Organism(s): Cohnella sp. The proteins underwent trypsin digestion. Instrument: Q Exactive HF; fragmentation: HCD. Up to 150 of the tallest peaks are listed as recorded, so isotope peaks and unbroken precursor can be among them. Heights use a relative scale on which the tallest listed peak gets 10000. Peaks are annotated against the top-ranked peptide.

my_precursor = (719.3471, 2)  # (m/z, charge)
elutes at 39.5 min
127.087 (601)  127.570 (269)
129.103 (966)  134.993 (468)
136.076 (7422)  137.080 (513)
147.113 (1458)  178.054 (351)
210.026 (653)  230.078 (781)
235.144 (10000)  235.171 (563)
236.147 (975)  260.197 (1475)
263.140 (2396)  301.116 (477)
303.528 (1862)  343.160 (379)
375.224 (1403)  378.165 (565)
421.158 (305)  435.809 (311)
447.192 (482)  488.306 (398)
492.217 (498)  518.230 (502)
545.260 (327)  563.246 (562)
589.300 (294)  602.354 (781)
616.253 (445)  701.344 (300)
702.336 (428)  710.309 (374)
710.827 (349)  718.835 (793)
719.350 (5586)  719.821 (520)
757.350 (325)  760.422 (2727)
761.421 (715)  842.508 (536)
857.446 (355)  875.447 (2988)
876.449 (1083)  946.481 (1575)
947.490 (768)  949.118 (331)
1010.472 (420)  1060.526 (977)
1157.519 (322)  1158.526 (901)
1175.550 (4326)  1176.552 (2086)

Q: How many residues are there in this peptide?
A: 13 amino acid residues.

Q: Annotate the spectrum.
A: 147.11 y1; 260.20 y2; 375.22 y3; 488.31 y4; 602.35 y5; 760.42 y7; 875.45 y8; 946.48 y9; 1060.53 y10; 1175.55 y11; 263.14 b2; 378.17 b3; 563.25 b5; 129.10 y1-18; 857.45 y8-18; 1158.53 y11-17; 235.14 a2; 710.83 parent-17(2+); 719.35 parent(2+); 230.08 int(DN); 301.12 int(DNA); 343.16 int(NID); 136.08 Y immonium; 137.08 Y immonium iso1; 236.15 a2 iso1; 761.42 y7 iso1; 876.45 y8 iso1; 947.49 y9 iso1; 1176.55 y11 iso1

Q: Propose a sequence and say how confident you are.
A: YVDNADGTNIDLK
Estimated probability: 0.99

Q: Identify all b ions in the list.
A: b2, b3 and b5.

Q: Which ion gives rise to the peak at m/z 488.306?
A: That's y4 at m/z 488.306, in other words the last 4 residues (IDLK), charge 1+.